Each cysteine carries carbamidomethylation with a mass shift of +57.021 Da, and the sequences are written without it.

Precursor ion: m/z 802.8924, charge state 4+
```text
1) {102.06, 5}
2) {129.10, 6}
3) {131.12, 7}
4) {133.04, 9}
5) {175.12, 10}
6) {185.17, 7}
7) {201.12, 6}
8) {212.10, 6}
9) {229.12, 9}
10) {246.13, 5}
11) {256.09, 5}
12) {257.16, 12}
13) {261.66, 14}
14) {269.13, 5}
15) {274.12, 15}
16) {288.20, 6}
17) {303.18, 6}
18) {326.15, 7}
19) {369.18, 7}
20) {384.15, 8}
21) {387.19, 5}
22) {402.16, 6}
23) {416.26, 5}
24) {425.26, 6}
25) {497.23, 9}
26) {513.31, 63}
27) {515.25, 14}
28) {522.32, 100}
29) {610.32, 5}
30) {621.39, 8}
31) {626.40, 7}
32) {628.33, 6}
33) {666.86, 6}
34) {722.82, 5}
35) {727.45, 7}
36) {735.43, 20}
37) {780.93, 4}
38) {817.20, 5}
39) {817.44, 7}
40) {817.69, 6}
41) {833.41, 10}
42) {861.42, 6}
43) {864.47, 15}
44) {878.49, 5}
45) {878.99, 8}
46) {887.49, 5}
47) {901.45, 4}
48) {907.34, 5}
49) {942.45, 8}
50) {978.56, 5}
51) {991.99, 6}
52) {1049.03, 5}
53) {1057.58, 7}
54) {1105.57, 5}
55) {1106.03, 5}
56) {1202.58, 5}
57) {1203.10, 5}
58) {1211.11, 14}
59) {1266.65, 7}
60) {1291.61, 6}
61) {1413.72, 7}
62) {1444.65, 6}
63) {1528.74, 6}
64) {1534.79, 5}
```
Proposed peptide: IN[+0.9840]GTQICPNNLVAFHDFSSDLENVPHLR
ID confidence: 98%
PTMs: deamidation on N2
Elemental formula: C140H214N40O45S
Calculated monoisotopic mass: 3207.5407 Da
Precursor mass error: -0.1 ppm
Explained intensity: 59%
Bond coverage: 19 of 27
Source protein: Prolargin (Prelp, Q9JK53)
Position in protein: 322-349
Species: Mus musculus
Peaks accounted for:
```text
1) {102.06, 5} [Imm-E]
2) {129.10, 6} [none]
3) {131.12, 7} [none]
4) {133.04, 9} [Imm-C(cam)]
5) {175.12, 10} [y1]
6) {185.17, 7} [none]
7) {201.12, 6} [a2]
8) {212.10, 6} [internal-PN]
9) {229.12, 9} [b2]
10) {246.13, 5} [internal-IC-CO]
11) {256.09, 5} [none]
12) {257.16, 12} [none]
13) {261.66, 14} [y4 2+]
14) {269.13, 5} [none]
15) {274.12, 15} [internal-IC]
16) {288.20, 6} [y2]
17) {303.18, 6} [none]
18) {326.15, 7} [internal-PNN]
19) {369.18, 7} [b4-H2O]
20) {384.15, 8} [none]
21) {387.19, 5} [b4]
22) {402.16, 6} [internal-N[+0.9840]GTQ]
23) {416.26, 5} [none]
24) {425.26, 6} [y3]
25) {497.23, 9} [b5-H2O]
26) {513.31, 63} [none]
27) {515.25, 14} [b5]
28) {522.32, 100} [y4]
29) {610.32, 5} [b6-H2O]
30) {621.39, 8} [y5]
31) {626.40, 7} [none]
32) {628.33, 6} [b6]
33) {666.86, 6} [none]
34) {722.82, 5} [none]
35) {727.45, 7} [none]
36) {735.43, 20} [y6]
37) {780.93, 4} [none]
38) {817.20, 5} [none]
39) {817.44, 7} [none]
40) {817.69, 6} [none]
41) {833.41, 10} [y14 2+]
42) {861.42, 6} [none]
43) {864.47, 15} [y7]
44) {878.49, 5} [none]
45) {878.99, 8} [none]
46) {887.49, 5} [none]
47) {901.45, 4} [none]
48) {907.34, 5} [none]
49) {942.45, 8} [y16 2+]
50) {978.56, 5} [none]
51) {991.99, 6} [y17 2+]
52) {1049.03, 5} [none]
53) {1057.58, 7} [none]
54) {1105.57, 5} [y19 2+]
55) {1106.03, 5} [none]
56) {1202.58, 5} [y21-NH3 2+]
57) {1203.10, 5} [none]
58) {1211.11, 14} [y21 2+]
59) {1266.65, 7} [y11]
60) {1291.61, 6} [none]
61) {1413.72, 7} [y12]
62) {1444.65, 6} [none]
63) {1528.74, 6} [y13]
64) {1534.79, 5} [none]
```

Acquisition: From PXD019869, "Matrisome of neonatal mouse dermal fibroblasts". Species of origin: Mus musculus. Fibroblast-derived ECM decellularized (Triton X-100, ammonium hydroxide), solubilized in 8 M urea/DTT, deglycosylated, Lys-C/trypsin digested; nanoLC C18 120-min gradient, Orbitrap Velos Pro, data-dependent top-10 HCD. The protease used was trypsin. Which instrument? LTQ Orbitrap Velos.